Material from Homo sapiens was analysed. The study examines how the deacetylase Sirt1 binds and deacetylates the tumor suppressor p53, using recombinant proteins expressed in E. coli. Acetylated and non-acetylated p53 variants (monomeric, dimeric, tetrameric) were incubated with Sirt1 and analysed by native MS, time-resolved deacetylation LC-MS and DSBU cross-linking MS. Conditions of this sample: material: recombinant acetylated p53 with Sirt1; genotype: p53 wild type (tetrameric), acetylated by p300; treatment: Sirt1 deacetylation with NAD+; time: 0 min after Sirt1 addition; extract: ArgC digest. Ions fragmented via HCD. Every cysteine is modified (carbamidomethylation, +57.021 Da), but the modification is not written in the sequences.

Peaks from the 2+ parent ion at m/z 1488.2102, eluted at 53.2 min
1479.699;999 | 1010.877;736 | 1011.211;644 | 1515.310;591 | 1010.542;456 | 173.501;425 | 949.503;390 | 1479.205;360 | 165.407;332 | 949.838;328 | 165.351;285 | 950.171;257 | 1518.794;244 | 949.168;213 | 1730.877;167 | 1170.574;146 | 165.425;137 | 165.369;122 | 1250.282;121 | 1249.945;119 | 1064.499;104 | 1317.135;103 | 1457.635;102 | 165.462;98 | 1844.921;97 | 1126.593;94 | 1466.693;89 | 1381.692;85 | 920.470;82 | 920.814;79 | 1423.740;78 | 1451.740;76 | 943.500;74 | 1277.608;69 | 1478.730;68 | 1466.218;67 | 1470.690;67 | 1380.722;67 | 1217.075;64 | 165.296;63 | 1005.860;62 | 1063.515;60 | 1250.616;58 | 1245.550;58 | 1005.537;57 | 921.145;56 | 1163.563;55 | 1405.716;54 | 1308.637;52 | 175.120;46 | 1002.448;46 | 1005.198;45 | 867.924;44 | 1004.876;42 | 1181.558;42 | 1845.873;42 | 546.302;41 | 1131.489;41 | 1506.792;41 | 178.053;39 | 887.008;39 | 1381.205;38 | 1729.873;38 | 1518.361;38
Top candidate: NVESIAEQMENPDLKNVGSSTGEKNER
How sure: secure
Mods: none
Backbone bonds with an ion: 12 of 26
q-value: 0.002
Protein: NAD-dependent protein deacetylase sirtuin-1 (SIRT1, Q96EB6)
Neutral mass: 2974.406 Da
Peaks accounted for: 1479.699 precursor-NH3^2 | 1479.205 precursor-H2O^2 | 1518.794 y14 | 1730.877 y16 | 1064.499 y10 | 1317.135 y24^2 | 1457.635 b13 | 1844.921 y17 | 1277.608 y12 | 1217.075 y22^2 | 1245.550 b11 | 1163.563 y11 | 1405.716 y13 | 175.120 y1 | 1181.558 y21^2 | 546.302 y4